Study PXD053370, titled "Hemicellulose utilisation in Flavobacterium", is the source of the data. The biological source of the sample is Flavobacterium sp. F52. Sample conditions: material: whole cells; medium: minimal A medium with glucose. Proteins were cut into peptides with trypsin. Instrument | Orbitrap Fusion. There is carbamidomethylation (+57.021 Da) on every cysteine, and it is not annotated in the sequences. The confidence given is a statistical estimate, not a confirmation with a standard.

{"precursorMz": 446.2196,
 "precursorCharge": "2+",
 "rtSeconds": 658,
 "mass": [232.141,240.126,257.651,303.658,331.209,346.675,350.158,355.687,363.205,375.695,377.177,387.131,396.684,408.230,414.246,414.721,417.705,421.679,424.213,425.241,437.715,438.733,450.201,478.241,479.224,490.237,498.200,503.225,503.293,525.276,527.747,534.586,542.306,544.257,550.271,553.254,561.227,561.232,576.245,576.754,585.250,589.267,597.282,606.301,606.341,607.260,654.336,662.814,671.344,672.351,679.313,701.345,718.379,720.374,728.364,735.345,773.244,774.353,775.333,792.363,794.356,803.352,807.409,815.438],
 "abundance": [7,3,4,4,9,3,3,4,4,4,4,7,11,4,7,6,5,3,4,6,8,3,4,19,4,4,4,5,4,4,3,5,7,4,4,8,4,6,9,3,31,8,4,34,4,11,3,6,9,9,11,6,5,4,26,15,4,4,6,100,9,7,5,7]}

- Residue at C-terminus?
  The residue is arginine (R).

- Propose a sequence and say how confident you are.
  VGEQM[+15.9949]VGR [0.99]

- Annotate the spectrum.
  232.141 (y(2)), 303.658 (y(5)++), 331.209 (y(3)), 396.684 (y(7)++), 414.246 (y(4)-CH4SO), 437.715 (precursor-NH3++), 478.241 (y(4)), 542.306 (y(5)-CH4SO), 561.232 (b(5)), 589.267 (y(5)-NH3), 606.301 (y(5)), 671.344 (y(6)-CH4SO), 728.364 (y(7)-CH4SO), 735.345 (y(6)), 774.353 (y(7)-H2O), 775.333 (y(7)-NH3), 792.363 (y(7))

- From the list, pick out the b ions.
  b5.